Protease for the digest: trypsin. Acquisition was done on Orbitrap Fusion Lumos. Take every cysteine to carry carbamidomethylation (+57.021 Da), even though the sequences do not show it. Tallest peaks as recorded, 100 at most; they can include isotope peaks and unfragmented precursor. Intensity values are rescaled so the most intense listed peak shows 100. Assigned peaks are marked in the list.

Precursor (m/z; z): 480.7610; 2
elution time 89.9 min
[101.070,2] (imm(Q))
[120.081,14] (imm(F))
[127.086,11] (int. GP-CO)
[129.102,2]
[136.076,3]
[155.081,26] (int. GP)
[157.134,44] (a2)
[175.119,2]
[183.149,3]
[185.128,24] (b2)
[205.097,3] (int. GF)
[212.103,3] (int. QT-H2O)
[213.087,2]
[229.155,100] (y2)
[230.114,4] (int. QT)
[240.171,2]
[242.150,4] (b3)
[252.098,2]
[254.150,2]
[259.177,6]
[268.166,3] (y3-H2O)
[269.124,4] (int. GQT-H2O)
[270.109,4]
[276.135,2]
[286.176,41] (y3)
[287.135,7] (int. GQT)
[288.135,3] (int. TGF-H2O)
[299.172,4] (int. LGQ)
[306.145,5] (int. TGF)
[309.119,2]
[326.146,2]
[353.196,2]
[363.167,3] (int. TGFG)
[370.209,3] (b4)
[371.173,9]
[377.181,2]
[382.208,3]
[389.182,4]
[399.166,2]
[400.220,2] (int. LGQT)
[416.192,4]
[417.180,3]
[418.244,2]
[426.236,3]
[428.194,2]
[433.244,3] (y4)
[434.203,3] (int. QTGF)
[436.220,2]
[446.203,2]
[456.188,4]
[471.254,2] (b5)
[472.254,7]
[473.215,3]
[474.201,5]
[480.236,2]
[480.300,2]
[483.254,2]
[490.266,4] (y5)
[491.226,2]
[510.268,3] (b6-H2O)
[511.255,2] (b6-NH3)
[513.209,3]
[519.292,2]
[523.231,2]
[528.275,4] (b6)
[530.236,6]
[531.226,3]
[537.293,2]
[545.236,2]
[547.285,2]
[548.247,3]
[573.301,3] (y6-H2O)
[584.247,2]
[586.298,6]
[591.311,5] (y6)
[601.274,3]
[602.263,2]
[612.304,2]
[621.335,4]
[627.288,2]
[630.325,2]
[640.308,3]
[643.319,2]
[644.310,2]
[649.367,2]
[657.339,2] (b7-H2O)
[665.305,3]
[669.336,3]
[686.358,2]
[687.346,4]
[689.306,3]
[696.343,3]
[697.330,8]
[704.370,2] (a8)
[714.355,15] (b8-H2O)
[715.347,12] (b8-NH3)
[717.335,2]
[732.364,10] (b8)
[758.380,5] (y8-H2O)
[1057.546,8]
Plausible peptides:
  ALGQTGFGPL, 0.99
Calculated monoisotopic mass: 959.5076 Da
Mass error: -0.2 ppm
Termini: one end was not made by the enzyme
Order not shown by the fragments: A1-L2, P9-L10